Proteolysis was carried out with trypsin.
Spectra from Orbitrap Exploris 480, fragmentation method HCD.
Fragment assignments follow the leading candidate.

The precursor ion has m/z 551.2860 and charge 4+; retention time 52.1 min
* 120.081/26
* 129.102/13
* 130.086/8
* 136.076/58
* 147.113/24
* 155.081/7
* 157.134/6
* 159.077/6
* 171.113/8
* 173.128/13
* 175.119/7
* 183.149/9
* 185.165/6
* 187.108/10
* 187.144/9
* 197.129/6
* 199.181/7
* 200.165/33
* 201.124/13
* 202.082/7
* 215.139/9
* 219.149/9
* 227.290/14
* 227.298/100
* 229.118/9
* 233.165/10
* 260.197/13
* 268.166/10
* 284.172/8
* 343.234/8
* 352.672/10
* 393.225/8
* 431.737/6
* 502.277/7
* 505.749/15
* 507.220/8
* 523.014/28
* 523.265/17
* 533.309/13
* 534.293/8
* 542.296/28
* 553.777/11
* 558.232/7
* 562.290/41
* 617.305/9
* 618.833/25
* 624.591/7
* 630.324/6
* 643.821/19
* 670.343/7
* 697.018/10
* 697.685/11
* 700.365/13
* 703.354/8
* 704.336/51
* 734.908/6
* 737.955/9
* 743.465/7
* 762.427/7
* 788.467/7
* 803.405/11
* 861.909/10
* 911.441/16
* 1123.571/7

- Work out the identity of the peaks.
  y1 (147.113); y2 (284.172); y4 (502.277); y5 (617.305); y6 (704.336); y6 2+ (352.672); y7 (803.405); y15 2+ (861.909); y16 2+ (911.441); y19 3+ (697.018); y19 4+ (523.014); b3 (268.166); b11 (1123.571); b11 2+ (562.290); b12 2+ (618.833); b13 2+ (700.365); y1-H2O (129.102); y1-NH3 (130.086); b11-NH3 2+ (553.777); a2 (183.149); immonium F (120.081); immonium Y (136.076); y19 4+ isotope (523.265)

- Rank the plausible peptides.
  #1 LPGIVAEGRDDLYVSDAFHK: 99%